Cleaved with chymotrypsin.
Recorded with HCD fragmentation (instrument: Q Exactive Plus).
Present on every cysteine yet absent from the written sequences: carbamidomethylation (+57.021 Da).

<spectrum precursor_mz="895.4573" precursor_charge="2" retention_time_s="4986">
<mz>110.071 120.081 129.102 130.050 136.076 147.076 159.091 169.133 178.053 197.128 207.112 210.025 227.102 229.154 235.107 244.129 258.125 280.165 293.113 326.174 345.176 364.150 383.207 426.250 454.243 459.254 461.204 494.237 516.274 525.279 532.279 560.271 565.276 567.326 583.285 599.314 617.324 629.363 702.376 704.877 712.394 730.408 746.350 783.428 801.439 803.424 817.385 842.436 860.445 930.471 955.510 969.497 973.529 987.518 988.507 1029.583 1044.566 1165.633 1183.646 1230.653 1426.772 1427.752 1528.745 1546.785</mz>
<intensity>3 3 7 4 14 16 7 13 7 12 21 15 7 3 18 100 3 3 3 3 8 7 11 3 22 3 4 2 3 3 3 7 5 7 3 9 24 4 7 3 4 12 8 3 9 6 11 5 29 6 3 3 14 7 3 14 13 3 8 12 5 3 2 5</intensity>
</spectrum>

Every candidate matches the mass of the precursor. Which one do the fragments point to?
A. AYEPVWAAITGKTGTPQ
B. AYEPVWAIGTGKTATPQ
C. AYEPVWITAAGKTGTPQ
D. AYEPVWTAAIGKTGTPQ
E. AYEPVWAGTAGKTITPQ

Answer: B

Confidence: 99%
Matched peaks:
| m/z | ion |
|---|---|
| 130.05 | y1-NH3 |
| 136.08 | immonium Y |
| 147.08 | y1 |
| 159.09 | immonium W |
| 169.13 | int. PV-CO |
| 197.13 | int. PV |
| 207.11 | a2 |
| 227.10 | y2-NH3 |
| 235.11 | b2 |
| 244.13 | y2 |
| 258.13 | int. WA |
| 293.11 | int. YE |
| 345.18 | y3 |
| 364.15 | b3 |
| 383.21 | int. PVW |
| 454.24 | int. PVWA |
| 461.20 | b4 |
| 532.28 | a5 |
| 560.27 | b5 |
| 567.33 | int. PVWAI |
| 702.38 | y7 |
| 704.88 | y14-H2O^2 |
| 746.35 | b6 |
| 803.42 | y8 |
| 817.39 | b7 |
| 842.44 | y9-H2O |
| 860.45 | y9 |
| 930.47 | b8 |
| 973.53 | y10 |
| 1044.57 | y11 |
| 1230.65 | y12 |
| 1426.77 | y14 |
| 1546.79 | b15 |